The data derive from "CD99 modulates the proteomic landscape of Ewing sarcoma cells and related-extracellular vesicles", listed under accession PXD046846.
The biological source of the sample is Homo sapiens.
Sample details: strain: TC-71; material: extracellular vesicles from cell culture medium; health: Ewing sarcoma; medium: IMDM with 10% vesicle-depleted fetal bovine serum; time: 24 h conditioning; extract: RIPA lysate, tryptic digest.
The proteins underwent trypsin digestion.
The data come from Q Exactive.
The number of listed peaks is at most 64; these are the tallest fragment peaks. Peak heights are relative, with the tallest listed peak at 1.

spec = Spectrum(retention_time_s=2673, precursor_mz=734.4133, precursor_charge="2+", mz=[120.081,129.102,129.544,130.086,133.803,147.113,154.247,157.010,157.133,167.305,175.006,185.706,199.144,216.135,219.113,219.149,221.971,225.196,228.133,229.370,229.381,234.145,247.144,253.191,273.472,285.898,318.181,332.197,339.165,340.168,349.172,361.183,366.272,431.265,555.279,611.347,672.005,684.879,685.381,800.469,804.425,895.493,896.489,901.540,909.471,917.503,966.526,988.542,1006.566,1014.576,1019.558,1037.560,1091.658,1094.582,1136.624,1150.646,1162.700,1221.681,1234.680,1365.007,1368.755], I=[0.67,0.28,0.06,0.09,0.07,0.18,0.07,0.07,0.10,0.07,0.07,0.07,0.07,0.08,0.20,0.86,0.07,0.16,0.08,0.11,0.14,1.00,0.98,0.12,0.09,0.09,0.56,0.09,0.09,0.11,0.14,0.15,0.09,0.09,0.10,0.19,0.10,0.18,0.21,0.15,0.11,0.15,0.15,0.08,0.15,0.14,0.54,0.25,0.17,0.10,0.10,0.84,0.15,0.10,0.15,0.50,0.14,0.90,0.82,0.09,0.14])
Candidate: no peptide assigned
Observed mass: 1466.812 Da